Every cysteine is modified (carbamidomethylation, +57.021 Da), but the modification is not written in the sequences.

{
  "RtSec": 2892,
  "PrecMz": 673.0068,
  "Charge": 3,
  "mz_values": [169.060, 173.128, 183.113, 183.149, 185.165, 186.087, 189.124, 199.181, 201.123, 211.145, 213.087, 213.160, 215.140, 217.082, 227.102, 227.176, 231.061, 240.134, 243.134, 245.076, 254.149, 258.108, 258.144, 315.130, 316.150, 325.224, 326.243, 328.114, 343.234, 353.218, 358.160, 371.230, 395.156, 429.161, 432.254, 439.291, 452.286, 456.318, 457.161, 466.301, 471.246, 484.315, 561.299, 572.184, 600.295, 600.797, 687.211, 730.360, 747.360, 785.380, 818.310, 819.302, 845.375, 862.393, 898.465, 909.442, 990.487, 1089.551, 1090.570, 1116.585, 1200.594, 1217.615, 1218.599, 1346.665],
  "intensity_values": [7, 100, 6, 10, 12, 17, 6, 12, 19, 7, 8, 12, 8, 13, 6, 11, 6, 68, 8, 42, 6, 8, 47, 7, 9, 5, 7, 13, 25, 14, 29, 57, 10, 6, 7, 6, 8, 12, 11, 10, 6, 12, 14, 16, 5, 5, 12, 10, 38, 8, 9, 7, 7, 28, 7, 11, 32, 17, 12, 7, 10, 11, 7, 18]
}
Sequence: SIDELIEQVKDGEEREK
P(correct): 99%
PTMs: none
Molecular formula: C84H141N23O34
Explained intensity: 43%
Bonds covered: 11 of 16
Protein: Cytosine deaminase (MMYC01_208282, A0A175VRJ4)
Protein positions: 172-188
Taxon: Madurella mycetomatis
Precursor neutral mass: 2015.999 Da
Identified fragments:
  173.128 a2
  258.144 y2-H2O
  747.360 y6
  990.487 y8
  358.160 internal-IDE
  862.393 y7
  201.123 b2
  1346.665 y11
  1089.551 y9
  561.299 y4
  1217.615 y10
  1200.594 y10-NH3
  730.360 y12++
  316.150 b3
  432.254 y3
  845.375 y7-NH3
  183.113 b2-H2O
  471.246 internal-IDEL
  600.797 y10-NH3++
  600.295 y10-H2O++

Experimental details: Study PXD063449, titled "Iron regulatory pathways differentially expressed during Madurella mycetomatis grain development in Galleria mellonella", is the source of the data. The sample was sourced from Madurella mycetomatis. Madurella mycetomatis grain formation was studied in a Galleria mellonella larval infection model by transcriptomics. Experimental condition: strain: MM55; material: mycelia; treatment: iron limitation; time: 7 days; medium: iron-deplete yeast nitrogen base with glucose and glutamine, pH 6.5; extract: SDS lysate, FASP tryptic digest. The enzyme used for digestion was trypsin. Recorded with HCD fragmentation (instrument: Q Exactive).